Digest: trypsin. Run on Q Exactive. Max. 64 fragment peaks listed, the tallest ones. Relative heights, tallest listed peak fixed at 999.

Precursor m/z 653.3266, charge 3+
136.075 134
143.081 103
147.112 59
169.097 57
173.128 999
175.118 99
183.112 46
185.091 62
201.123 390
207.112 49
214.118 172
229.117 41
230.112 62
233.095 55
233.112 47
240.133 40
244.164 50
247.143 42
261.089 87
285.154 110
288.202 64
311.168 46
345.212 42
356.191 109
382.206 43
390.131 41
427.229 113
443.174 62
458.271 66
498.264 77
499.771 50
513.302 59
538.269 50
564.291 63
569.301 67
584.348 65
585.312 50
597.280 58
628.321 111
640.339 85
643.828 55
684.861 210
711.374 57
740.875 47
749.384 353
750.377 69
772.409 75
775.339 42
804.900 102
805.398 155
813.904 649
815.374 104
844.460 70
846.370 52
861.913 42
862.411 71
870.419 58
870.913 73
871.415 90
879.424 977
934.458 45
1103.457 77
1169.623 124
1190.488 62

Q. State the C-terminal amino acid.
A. Lysine, i.e. K.

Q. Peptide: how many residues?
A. A total of 16 residues.

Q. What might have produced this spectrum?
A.
#1 SLMEEIQEREESPRPK (confidence 99%)

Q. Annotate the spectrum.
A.
y(1) 147.112
y(2) 244.164
y(5) 584.348
y(8)++ 499.771
y(9)++ 564.291
y(10)++ 628.321
y(11)++ 684.861
y(12)++ 749.384
y(13)++ 813.904
y(14)++ 879.424
b(2) 201.123
y(12)-NH3++ 740.875
y(13)-H2O++ 804.900
y(13)-NH3++ 805.398
y(14)-H2O++ 870.419
y(14)-NH3++ 870.913
b(2)-H2O 183.112
a(2) 173.128
SP internal 185.091
ME-CO internal 233.095
ME internal 261.089
MEE internal 390.131
EESP internal 443.174
y(14)-NH3++ M+1 871.415

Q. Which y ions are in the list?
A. y1, y2, y5, y8, y9, y10, y11, y12, y13 and y14.